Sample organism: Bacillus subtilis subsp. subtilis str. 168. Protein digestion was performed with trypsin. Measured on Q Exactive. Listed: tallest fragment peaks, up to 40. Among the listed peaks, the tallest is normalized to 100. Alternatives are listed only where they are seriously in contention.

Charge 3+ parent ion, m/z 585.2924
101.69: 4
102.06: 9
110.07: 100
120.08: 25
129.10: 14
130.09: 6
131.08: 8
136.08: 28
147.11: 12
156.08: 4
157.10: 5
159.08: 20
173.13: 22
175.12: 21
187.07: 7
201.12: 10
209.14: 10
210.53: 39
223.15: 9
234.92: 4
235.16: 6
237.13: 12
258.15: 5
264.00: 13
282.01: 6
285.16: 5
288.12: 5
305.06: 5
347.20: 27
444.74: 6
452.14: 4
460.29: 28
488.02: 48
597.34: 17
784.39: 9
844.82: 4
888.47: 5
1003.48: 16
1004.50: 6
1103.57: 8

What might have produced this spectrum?
TGENLHVDSGFHITAR
Match confidence: 0.99

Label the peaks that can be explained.
- 175.12: y1
- 347.20: y3
- 460.29: y4
- 597.34: y5
- 888.47: y8
- 444.74: y8++
- 1003.48: y9
- 159.08: b2
- 288.12: b3
- 131.08: a2
- 187.07: int(GE)
- 209.14: int(HV-CO)
- 237.13: int(HV)
- 102.06: imm E
- 110.07: imm H
- 120.08: imm F

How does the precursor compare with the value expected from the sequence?
The theoretical value, m/z 585.2921, yields a relative error of +0.6 ppm.

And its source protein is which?
Enoyl-[acyl-carrier-protein] reductase [NADH] FabI (fabI, P54616), residues 243 to 258.